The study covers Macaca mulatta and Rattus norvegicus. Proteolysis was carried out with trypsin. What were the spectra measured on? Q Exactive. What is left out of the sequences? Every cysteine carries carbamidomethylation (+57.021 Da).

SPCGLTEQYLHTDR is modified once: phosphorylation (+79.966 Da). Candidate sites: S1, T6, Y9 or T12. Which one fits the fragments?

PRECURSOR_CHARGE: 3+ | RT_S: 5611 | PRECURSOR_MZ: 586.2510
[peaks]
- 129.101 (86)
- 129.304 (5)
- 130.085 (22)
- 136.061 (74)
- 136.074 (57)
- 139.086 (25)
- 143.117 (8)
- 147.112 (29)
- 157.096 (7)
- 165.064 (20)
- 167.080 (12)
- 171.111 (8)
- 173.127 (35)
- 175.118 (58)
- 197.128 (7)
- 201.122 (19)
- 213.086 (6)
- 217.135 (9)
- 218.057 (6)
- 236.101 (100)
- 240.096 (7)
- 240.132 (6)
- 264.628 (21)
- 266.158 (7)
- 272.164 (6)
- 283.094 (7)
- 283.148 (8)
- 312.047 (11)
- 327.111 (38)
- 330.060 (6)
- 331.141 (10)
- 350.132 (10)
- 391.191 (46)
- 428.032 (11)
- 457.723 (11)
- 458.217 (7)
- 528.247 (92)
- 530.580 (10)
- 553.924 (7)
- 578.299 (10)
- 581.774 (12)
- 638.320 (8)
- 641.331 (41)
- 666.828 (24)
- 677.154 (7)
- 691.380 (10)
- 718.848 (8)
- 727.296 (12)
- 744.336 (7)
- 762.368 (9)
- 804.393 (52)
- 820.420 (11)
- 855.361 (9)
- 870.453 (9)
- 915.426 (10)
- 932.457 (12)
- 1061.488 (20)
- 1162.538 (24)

The evidence from y9++ at 581.774, y11++ at 666.828 and y9 at 1162.538 fits S1 and not T6. Placement on S1 fits y11++ at 666.828, y6 at 804.393 and y9 at 1162.538; placement on Y9 does not. Looking at y3 at 391.191, y4 at 528.247 and y6 at 804.393, the match is with S1, not with T12. S1 is the site: S(ph)PCGLTEQYLHTDR.

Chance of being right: 0.99
Explained peaks:
136.07,immonium Y
143.12,GL-CO internal
167.08,b2-H3PO4
171.11,GL internal
175.12,y1
218.06,CG internal
264.63,y4++
327.11,b3-H3PO4
331.14,CGL internal
391.19,y3
457.72,y7-H2O++
458.22,y7-NH3++
528.25,y4
530.58,y13+++
581.77,y9++
638.32,y10++
641.33,y5
666.83,y11++
727.30,b7-H3PO4
804.39,y6
855.36,b8-H3PO4
915.43,y7-NH3
932.46,y7
1061.49,y8
1162.54,y9